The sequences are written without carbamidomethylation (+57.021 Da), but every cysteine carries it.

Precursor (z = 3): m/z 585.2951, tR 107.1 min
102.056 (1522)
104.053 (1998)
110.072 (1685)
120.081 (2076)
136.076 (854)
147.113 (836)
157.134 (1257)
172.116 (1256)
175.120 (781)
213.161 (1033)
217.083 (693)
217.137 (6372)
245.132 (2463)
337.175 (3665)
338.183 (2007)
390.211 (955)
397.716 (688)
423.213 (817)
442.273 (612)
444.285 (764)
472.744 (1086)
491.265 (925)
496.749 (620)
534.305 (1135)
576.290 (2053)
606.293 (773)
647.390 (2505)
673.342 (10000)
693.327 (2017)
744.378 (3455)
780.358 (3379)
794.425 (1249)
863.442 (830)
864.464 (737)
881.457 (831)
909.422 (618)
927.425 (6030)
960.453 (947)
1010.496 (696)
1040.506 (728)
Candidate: SLHPVLM(ox)SEAPWNTR
ID confidence: confident, 99%
Modified residues: oxidation on M7; Mass error: +1.0 ppm; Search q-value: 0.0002; Neutral mass: 1752.863 Da; Termini: one end was not made by the enzyme
Assignments:
102.056 (1522) = immonium E
104.053 (1998) = immonium M
110.072 (1685) = immonium H
120.081 (2076) = ?
136.076 (854) = ?
147.113 (836) = ?
157.134 (1257) = ?
172.116 (1256) = ?
175.120 (781) = y1
213.161 (1033) = int. VL
217.083 (693) = int. SE
217.137 (6372) = ?
245.132 (2463) = ?
337.175 (3665) = y5^2
338.183 (2007) = b3
390.211 (955) = y3
397.716 (688) = b7^2
423.213 (817) = ?
442.273 (612) = ?
444.285 (764) = ?
472.744 (1086) = ?
491.265 (925) = ?
496.749 (620) = b9-H2O^2
534.305 (1135) = b5
576.290 (2053) = y4
606.293 (773) = ?
647.390 (2505) = b6
673.342 (10000) = y5
693.327 (2017) = ?
744.378 (3455) = y6
780.358 (3379) = ?
794.425 (1249) = b7
863.442 (830) = b8-H2O
864.464 (737) = ?
881.457 (831) = b8
909.422 (618) = ?
927.425 (6030) = ?
960.453 (947) = y8
1010.496 (696) = b9
1040.506 (728) = ?

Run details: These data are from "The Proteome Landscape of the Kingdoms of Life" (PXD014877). Proteolytic enzyme: trypsin. Acquisition: HCD on Q Exactive.